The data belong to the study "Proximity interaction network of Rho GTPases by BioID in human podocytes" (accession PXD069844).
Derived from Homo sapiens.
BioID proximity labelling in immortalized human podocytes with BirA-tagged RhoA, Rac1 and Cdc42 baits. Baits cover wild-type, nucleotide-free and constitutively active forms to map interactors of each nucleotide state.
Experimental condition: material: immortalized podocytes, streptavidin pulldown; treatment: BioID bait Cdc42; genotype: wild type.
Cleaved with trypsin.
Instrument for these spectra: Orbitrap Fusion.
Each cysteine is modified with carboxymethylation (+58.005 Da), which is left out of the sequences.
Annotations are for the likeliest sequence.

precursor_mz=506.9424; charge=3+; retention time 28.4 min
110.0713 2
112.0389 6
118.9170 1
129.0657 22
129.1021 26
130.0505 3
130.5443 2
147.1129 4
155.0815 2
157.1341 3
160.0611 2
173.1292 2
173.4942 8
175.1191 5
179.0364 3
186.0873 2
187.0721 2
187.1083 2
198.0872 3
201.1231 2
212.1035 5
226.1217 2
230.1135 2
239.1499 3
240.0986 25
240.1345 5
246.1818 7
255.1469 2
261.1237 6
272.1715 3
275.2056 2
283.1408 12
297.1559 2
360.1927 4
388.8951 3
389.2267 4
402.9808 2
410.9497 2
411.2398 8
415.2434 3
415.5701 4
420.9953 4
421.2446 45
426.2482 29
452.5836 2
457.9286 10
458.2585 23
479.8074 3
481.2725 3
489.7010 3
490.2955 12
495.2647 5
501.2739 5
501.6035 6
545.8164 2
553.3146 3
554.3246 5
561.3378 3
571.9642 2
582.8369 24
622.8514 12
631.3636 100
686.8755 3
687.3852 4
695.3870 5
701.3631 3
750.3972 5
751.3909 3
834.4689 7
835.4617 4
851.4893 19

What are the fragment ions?
b1 130.0505
internal PG 155.0815
y1 175.1191
internal GQ 186.0873
internal QP 226.1217
a2 230.1135
b2-H2O 240.0986
internal PAA 240.1345
y2-NH3 255.1469
y2 272.1715
internal QPG 283.1408
y11^3+ 388.8951
y11^3+ 13C 389.2267
internal PGQK 411.2398
y12^3+ 421.2446
y8^2+ 426.2482
y9^2+ 490.2955
precursor-NH3^3+ 501.2739
precursor-NH3^3+ 13C 501.6035
y10-NH3^2+ 545.8164
y10^2+ 554.3246
y11^2+ 582.8369
y12-NH3^2+ 622.8514
y12^2+ 631.3636
y13-NH3^2+ 686.8755
y13^2+ 695.3870
y8-NH3 834.4689
y8 851.4893

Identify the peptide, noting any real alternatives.
[Acetyl]-SQPGQKPAASPRPR
Est. probability: 0.99